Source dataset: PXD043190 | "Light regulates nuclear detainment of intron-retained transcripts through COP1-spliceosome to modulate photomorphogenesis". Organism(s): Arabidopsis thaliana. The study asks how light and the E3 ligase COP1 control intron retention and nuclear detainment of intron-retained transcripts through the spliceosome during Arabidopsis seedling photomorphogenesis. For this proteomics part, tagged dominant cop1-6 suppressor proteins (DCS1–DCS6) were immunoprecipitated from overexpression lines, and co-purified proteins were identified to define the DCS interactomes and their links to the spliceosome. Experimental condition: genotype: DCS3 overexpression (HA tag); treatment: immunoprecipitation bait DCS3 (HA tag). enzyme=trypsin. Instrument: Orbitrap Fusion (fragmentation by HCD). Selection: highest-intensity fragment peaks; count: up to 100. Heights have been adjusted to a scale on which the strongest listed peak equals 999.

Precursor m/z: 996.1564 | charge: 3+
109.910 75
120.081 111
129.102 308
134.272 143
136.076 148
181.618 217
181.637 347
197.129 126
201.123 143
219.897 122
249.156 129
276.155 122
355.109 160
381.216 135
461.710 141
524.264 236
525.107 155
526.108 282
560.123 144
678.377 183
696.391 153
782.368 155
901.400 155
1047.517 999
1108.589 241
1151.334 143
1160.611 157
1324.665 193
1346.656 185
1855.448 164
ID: LPSPSLTPSEVSESTQDALPTETETLEK [high, 90%]
Mods: none
Precursor mass error: -2.7 ppm
Bonds covered: 7 of 27
Fragment annotation:
y1-H2O+: 129.102
int. SL: 201.123
y2+: 276.155
y9++: 524.264
b7-H2O+: 678.377
b7+: 696.391
y9+: 1047.517
b11+: 1108.589
y10+: 1160.611
b13+: 1324.665
y12+: 1346.656